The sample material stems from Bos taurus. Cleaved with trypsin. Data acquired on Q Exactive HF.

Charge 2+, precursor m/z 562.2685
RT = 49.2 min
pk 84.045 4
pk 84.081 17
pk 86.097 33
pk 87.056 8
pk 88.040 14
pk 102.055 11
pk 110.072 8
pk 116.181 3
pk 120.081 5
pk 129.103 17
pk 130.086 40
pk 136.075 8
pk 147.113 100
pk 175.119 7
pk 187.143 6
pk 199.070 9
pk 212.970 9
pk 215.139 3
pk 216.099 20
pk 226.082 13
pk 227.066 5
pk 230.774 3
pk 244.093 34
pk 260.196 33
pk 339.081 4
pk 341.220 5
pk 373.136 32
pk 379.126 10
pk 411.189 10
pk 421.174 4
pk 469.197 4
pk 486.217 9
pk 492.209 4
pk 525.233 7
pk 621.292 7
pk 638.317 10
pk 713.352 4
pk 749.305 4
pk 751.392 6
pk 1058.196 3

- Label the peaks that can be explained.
  147.113 (y1+ +K) | 260.196 (y2+ +L) | 411.189 (y3+ +C(+47.98)) | 525.233 (y4+ +N) | 638.317 (y5+ +L) | 751.392 (y6+ +I) | 244.093 (b2+ +NE) | 373.136 (b3+ +E) | 486.217 (b4+ +I) | 713.352 (b6+ +LN) | 129.103 (y1-H2O+) | 130.086 (y1-NH3+) | 621.292 (y5-NH3+) | 226.082 (b2-H2O+) | 227.066 (b2-NH3+) | 469.197 (b4-NH3+) | 87.056 (a1+) | 216.099 (a2+) | 341.220 (int. ILN) | 379.126 (int. LNC(+47.98)) | 492.209 (int. ILNC(+47.98)) | 84.045 (immonium E-H2O) | 84.081 (immonium K-NH3) | 86.097 (immonium L/I) | 102.055 (immonium E)

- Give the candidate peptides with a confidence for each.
  NEEILNC(+47.98)LK
Estimated probability: 0.90

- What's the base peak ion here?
  m/z 147.113 is labelled y1+, which refers to the last residue (K), charge 1+.

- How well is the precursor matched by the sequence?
  The calculated m/z is 562.2686, so the error is -0.2 ppm.

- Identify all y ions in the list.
  y1, y2, y3, y4, y5 and y6.

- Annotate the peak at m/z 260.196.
  The ion at m/z 260.196 is y2+, corresponding to the last 2 residues (LK), charge 1+.